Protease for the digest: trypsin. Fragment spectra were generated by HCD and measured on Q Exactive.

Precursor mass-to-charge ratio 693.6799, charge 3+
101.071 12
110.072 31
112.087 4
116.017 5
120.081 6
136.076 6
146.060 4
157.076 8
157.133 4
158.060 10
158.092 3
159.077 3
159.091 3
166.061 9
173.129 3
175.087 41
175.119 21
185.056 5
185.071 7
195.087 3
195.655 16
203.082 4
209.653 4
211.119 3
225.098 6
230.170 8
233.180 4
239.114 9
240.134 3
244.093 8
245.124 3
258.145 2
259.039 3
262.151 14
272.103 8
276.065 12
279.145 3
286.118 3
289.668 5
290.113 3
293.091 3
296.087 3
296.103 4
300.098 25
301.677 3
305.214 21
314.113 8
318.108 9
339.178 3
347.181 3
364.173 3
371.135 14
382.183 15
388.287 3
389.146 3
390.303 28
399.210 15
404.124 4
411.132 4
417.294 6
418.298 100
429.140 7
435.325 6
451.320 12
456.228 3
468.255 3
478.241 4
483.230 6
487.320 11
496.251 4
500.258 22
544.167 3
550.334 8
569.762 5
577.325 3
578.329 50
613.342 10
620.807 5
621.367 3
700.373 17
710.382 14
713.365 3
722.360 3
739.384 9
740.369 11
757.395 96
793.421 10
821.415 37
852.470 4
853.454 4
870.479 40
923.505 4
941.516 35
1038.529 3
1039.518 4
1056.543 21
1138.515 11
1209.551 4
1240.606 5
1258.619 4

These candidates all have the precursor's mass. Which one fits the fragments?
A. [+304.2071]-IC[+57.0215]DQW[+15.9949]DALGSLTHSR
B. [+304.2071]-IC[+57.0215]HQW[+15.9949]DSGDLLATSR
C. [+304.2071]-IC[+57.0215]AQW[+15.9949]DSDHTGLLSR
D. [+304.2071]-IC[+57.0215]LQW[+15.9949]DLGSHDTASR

[+304.2071]-IC[+57.0215]DQW[+15.9949]DALGSLTHSR, option A.

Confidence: 0.90
Fragment ions: Imm-Q (101.071); Imm-H (110.072); Imm-R-NH3 (112.087); y1-NH3 (158.092); Imm-W (159.091); y1 (175.119); int(TH-CO) (211.119); int(HS) (225.098); int(TH) (239.114); int(LGS-H2O) (240.134); int(DQ) (244.093); y2-NH3 (245.124); int(LGS) (258.145); y2 (262.151); int(C[+57.0215]D) (276.065); int(W[+15.9949]D-CO) (290.113); intact tag (305.214); int(W[+15.9949]D) (318.108); y3-NH3 (382.183); int(W[+15.9949]DA) (389.146); a1 (390.303); y3 (399.210); int(C[+57.0215]DQ) (404.124); b1 (418.298); y4-NH3 (483.230); y4 (500.258); a2 (550.334); b2 (578.329); y5 (613.342); y11-H2O^2 (620.807); y6 (700.373); y7-H2O (739.384); y7-NH3 (740.369); y7 (757.395); a4 (793.421); b4 (821.415); y8-H2O (852.470); y8-NH3 (853.454); y8 (870.479); y9-H2O (923.505); y9 (941.516); y10-H2O (1038.529); y10-NH3 (1039.518); y10 (1056.543); b6 (1138.515); b7 (1209.551); y11-H2O (1240.606); y11 (1258.619)